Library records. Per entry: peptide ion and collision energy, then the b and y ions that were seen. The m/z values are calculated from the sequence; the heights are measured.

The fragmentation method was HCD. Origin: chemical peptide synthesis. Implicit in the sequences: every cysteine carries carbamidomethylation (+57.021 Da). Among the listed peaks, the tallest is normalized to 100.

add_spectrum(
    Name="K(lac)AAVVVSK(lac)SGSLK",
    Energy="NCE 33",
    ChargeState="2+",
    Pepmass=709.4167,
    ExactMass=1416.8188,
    Mz=[147.113, 260.197, 272.160, 343.198, 347.229, 404.250, 442.266, 491.282, 541.334, 579.822, 691.398, 778.430, 877.499, 976.567, 1075.636, 1146.673, 1158.636, 1217.710],
    height=[10, 4, 38, 100, 8, 9, 22, 16, 6, 1, 11, 32, 44, 61, 27, 40, 5, 12],
    label=["y1", "y2", "b2", "b3", "y3", "y4", "b4", "y5", "b5", "b11 2+", "y6", "y7", "y8", "y9", "y10", "y11", "b11", "y12"]
)

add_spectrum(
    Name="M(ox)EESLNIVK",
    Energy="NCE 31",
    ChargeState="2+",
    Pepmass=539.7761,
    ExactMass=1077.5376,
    Mz=[147.113, 237.158, 246.181, 277.085, 359.265, 401.737, 406.128, 473.308, 493.160, 586.392, 606.244, 673.424, 720.287, 802.467, 833.371, 931.509],
    height=[100, 1, 85, 42, 9, 4, 21, 25, 1, 10, 3, 50, 9, 69, 26, 18],
    label=["y1", "y4 2+", "y2", "b2", "y3", "y7 2+", "b3", "y4", "b4", "y5", "b5", "y6", "b6", "y7", "b7", "y8"]
)

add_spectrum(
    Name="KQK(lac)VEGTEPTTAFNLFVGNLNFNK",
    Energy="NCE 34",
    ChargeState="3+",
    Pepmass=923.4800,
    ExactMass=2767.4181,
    Mz=[147.113, 257.161, 261.156, 343.198, 375.201, 408.224, 457.277, 522.267, 556.345, 635.351, 671.846, 685.388, 745.380, 806.416, 843.457, 858.944, 905.484, 972.500, 1010.523, 1052.552, 1165.636, 1170.600, 1271.648, 1279.679, 1342.685, 1426.748, 1489.753],
    height=[19, 9, 29, 9, 16, 25, 11, 39, 19, 18, 10, 14, 19, 98, 17, 23, 66, 100, 8, 73, 17, 10, 13, 21, 22, 16, 8],
    label=["y1", "b2", "y2", "b5 2+", "y6 2+", "y3", "b3", "y4", "b4", "y5", "b12 2+", "b5", "b13 2+", "y7", "b7", "b15 2+", "y8", "b8", "b18 2+", "y9", "y10", "b10", "b11", "y11", "b12", "y12", "b13"]
)

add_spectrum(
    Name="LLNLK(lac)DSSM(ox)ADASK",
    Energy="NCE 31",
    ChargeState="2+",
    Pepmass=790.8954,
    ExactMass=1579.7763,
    Mz=[147.113, 227.175, 234.145, 305.182, 341.218, 454.302, 491.246, 564.248, 638.281, 638.808, 654.419, 674.327, 677.811, 725.313, 734.353, 812.345, 927.372, 1127.489, 1240.573, 1276.609, 1354.615, 1467.700],
    height=[100, 16, 16, 5, 34, 4, 7, 15, 2, 2, 4, 2, 1, 10, 4, 17, 27, 16, 4, 1, 5, 2],
    label=["y1", "b2", "y2", "y3", "b3", "b4", "y5", "y10 2+", "y6", "b11 2+", "b5", "b12 2+", "y12 2+", "y7", "y13 2+", "y8", "y9", "y10", "y11", "b11", "y12", "y13"]
)

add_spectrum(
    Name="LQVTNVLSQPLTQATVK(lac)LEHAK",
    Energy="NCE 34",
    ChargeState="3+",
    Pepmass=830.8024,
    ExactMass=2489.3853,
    Mz=[147.113, 218.150, 242.150, 341.218, 355.209, 442.266, 484.251, 556.309, 597.336, 649.359, 655.377, 754.428, 768.461, 797.452, 855.493, 896.520, 918.515, 983.552, 997.568, 1068.599, 1068.605, 1196.663, 1297.711, 1410.795, 1507.848, 1635.906, 1722.938],
    height=[12, 10, 100, 19, 22, 6, 14, 7, 16, 7, 14, 28, 3, 28, 2, 16, 4, 5, 27, 29, 29, 18, 30, 5, 57, 3, 9],
    label=["y1", "y2", "b2", "b3", "y3", "b4", "y4", "b5", "y5", "y11 2+", "b6", "y13 2+", "b7", "y6", "b8", "y7", "y16 2+", "b9", "y8", "b19 2+", "y9", "y10", "y11", "y12", "y13", "y14", "y15"]
)

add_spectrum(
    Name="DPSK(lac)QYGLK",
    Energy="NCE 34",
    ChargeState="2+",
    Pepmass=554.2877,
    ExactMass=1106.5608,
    Mz=[147.113, 213.087, 260.197, 300.119, 317.218, 448.248, 480.282, 496.774, 500.235, 608.340, 628.294, 791.357, 808.456, 848.378, 895.488],
    height=[63, 37, 13, 11, 37, 8, 54, 61, 6, 38, 6, 4, 53, 4, 100],
    label=["y1", "b2", "y2", "b3", "y3", "y7 2+", "y4", "y8 2+", "b4", "y5", "b5", "b6", "y6", "b7", "y7"]
)

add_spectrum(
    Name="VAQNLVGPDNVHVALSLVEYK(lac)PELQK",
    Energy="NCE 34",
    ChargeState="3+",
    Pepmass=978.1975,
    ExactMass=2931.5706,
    Mz=[147.113, 171.113, 275.171, 299.171, 388.255, 413.214, 526.298, 614.351, 625.367, 672.357, 814.467, 977.530, 1106.573, 1107.579, 1205.641],
    height=[18, 26, 7, 13, 25, 10, 20, 100, 56, 7, 14, 11, 11, 9, 13],
    label=["y1", "b2", "y2", "b3", "y3", "b4", "b5", "y5", "b6", "b13 2+", "y6", "y7", "y8", "b11", "y9"]
)

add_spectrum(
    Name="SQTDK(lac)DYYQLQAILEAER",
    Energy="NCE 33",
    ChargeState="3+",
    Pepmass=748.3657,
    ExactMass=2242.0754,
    Mz=[175.119, 216.098, 304.162, 317.146, 375.199, 432.173, 504.241, 617.325, 632.289, 730.409, 747.316, 801.446, 910.379, 929.505, 1042.589, 1073.442, 1170.648, 1201.501],
    height=[52, 26, 10, 5, 26, 6, 33, 64, 6, 63, 14, 100, 33, 80, 34, 9, 13, 10],
    label=["y1", "b2", "y2", "b3", "y3", "b4", "y4", "y5", "b5", "y6", "b6", "y7", "b7", "y8", "y9", "b8", "y10", "b9"]
)

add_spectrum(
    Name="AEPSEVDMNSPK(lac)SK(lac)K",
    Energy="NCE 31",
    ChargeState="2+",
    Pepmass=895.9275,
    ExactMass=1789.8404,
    Mz=[147.113, 201.087, 298.140, 347.229, 434.261, 514.214, 634.377, 679.301, 728.310, 731.430, 747.361, 795.888, 818.462, 932.505, 973.393, 1060.425, 1063.545, 1178.572, 1277.641, 1406.683, 1493.715, 1590.768, 1644.742],
    height=[46, 33, 8, 29, 27, 17, 7, 1, 5, 72, 4, 100, 38, 32, 1, 9, 44, 84, 49, 14, 21, 10, 2],
    label=["y1", "b2", "b3", "y2", "y3", "b5", "y4", "b12 2+", "b7", "y5", "y12 2+", "y13 2+", "y6", "y7", "b9", "b10", "y8", "y9", "y10", "y11", "y12", "y13", "b14"]
)

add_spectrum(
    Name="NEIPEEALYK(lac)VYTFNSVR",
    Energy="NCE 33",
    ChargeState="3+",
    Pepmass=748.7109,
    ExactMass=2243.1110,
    Mz=[175.119, 244.093, 357.177, 361.219, 475.262, 622.331, 723.378, 886.442, 985.510, 1065.541, 1185.626, 1348.690],
    height=[100, 91, 36, 9, 13, 24, 29, 71, 72, 20, 28, 27],
    label=["y1", "b2", "b3", "y3", "y4", "y5", "y6", "y7", "y8", "y17 2+", "y9", "y10"]
)

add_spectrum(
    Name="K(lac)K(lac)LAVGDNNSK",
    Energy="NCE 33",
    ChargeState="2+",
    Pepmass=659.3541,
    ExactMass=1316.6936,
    Mz=[147.113, 234.145, 348.188, 371.229, 401.239, 462.231, 514.324, 542.785, 559.296, 577.258, 585.361, 634.279, 684.429, 733.348, 741.451, 804.385, 856.477, 917.469, 970.520, 1084.563, 1117.585, 1171.595],
    height=[6, 8, 8, 1, 67, 22, 39, 1, 1, 7, 17, 55, 6, 41, 1, 68, 2, 100, 1, 1, 19, 1],
    label=["y1", "y2", "y3", "b6 2+", "b2", "y4", "b3", "b9 2+", "y10 2+", "y5", "b4", "y6", "b5", "y7", "b6", "y8", "b7", "y9", "b8", "b9", "y10", "b10"]
)